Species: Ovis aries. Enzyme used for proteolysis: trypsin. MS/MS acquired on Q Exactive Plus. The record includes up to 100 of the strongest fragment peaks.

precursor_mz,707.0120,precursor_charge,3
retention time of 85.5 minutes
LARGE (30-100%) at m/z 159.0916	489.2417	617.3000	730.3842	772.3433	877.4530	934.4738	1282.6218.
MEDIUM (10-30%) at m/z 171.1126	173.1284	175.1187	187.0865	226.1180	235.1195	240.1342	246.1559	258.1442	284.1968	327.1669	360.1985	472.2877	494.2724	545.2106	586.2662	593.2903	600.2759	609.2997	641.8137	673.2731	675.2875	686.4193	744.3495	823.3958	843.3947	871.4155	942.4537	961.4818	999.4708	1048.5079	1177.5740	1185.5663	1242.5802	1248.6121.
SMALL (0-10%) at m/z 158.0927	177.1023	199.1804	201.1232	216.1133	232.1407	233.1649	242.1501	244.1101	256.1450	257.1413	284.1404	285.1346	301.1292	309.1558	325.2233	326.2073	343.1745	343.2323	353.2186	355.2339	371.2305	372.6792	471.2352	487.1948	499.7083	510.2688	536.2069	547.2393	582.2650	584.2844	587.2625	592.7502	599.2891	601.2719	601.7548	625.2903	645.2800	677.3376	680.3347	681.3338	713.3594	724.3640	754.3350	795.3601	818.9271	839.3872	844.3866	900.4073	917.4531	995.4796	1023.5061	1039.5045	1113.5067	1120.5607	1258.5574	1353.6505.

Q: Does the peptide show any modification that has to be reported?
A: Yes, carbamidomethylation on C5.

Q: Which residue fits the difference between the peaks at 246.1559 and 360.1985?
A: A gap of 114.0426 fits asparagine (N), residue mass 114.0429.

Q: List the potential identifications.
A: VPQTC[+57.0215]WVAGWGFLQENAR (very strong)

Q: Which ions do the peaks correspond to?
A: y1-17 158.0927; imm W 159.0916; y1 175.1187; int(GW-28) 216.1133; int(PQ) 226.1180; int(LQ) 242.1501; int(GW) 244.1101; y2 246.1559; int(GWG) 301.1292; y5^2 309.1558; int(PQT) 327.1669; y3-17 343.1745; y3 360.1985; y4-18 471.2352; int(PQTC[+57.0215]) 487.1948; y4 489.2417; b5 586.2662; y5-18 599.2891; y5-17 600.2759; y5 617.3000; int(PQTC[+57.0215]W) 673.2731; y6-17 713.3594; y6 730.3842; a6 744.3495; b6-18 754.3350; b6 772.3433; b7 871.4155; y7 877.4530; y8-17 917.4531; y8 934.4738; b8 942.4537; b9 999.4708; y9 1120.5607; y10 1177.5740; b11 1242.5802; y11 1248.6121
Probable co-eluting peptide: IGSLLGLLAPHSC[+57.0215]DTLPSIR [z=3] - b2 171.1126; b3 258.1442; b4 371.2305; y4 472.2877; y6 686.4193; y8 961.4818; y9 1048.5079; y10 1185.5663; y11 1282.6218; y12 1353.6505